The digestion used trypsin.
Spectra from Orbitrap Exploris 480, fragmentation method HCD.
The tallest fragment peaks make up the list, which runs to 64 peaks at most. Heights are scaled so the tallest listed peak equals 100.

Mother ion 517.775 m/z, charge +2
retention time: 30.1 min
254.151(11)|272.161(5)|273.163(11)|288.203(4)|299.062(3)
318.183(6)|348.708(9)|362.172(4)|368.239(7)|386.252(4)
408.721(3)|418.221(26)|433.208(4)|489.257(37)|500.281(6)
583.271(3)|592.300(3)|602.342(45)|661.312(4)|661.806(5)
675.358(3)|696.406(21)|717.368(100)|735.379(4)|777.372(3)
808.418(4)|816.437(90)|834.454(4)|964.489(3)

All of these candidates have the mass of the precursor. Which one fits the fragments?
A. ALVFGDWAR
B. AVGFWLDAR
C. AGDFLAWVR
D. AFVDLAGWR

AFVDLAGWR (D). Series b and y, matched ions: 0 for A, 0 for B, 0 for C and 8 for D.

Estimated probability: 99%
Labelled peaks: b3 318.183 | internal FVD 362.172 | y7(2+) 408.721 | y3 418.221 | b4 433.208 | y4 489.257 | y5 602.342 | y6 717.368 | y7 816.437